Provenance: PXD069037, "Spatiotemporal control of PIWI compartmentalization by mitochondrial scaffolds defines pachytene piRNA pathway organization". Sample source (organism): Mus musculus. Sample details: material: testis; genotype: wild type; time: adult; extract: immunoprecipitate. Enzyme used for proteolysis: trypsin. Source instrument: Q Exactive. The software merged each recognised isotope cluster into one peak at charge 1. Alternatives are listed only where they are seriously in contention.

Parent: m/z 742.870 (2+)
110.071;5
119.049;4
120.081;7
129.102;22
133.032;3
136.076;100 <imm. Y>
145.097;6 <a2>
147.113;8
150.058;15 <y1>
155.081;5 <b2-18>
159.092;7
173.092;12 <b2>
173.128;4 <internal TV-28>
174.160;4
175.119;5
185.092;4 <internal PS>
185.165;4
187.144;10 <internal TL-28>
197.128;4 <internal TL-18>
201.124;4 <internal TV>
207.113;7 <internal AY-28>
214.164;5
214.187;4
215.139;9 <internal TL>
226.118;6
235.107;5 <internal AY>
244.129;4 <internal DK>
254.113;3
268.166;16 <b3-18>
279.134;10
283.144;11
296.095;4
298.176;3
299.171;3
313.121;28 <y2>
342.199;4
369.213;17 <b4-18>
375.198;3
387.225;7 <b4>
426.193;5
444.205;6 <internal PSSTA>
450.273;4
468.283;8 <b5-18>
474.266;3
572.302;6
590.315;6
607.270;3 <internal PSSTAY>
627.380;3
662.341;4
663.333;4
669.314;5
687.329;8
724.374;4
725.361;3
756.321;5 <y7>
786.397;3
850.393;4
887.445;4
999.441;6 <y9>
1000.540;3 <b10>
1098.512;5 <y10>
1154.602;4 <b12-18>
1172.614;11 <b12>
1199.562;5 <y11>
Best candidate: ATLTVDKPSSTAYM (prob. 99%)
Formula: C64H105N15O23S
Calculated monoisotopic mass: 1483.7228 Da
Share of listed intensity explained: 62%
Cleavages seen: 8 of 13
Observed mass: 1483.725 Da